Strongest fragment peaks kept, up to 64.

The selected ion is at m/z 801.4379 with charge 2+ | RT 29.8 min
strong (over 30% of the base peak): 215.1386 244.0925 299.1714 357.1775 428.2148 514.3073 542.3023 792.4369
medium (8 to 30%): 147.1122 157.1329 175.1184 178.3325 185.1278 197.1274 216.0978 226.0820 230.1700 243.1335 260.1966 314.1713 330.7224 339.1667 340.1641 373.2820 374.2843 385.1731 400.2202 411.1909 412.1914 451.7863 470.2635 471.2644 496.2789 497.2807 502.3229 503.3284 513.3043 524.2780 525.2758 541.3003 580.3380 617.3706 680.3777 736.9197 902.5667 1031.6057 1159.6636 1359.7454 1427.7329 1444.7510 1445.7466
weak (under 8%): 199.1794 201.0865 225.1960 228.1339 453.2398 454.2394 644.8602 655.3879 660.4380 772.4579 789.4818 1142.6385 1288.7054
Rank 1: ELAEQELEK[TMT6plex]QR (prob. 0.99)
Mods: a TMT 6/10/11-plex tag on K9
Chemical formula: C65[13C]4H117N18[15N]O24
Theoretical neutral mass: 1600.8623 Da
Explained intensity: 22%
Cleavages seen: 9 of 10
Protein match: Plectin (PLEC, Q15149)
Stretches of unproven order: K9-Q10
Annotation:
mz,ion
175.1184,y1
660.4380,y3
789.4818,y4
902.5667,y5
451.7863,y5 2+
1031.6057,y6
1159.6636,y7
580.3380,y7 2+
1288.7054,y8
644.8602,y8 2+
1359.7454,y9
680.3777,y9 2+
736.9197,y10 2+
243.1335,b2
314.1713,b3
772.4579,y4-NH3
1142.6385,y7-NH3
215.1386,a2
792.4369,precursor-H2O 2+
230.1700,whole tag

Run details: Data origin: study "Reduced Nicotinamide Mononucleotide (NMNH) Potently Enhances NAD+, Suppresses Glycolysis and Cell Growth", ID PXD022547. Sample from Homo sapiens. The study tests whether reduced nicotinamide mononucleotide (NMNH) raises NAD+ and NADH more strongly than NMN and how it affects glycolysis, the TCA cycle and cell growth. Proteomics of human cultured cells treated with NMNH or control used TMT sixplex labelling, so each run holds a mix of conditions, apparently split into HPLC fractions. The sample was digested using trypsin. The measurements used Orbitrap Fusion Lumos as the mass spectrometer and HCD for fragmentation.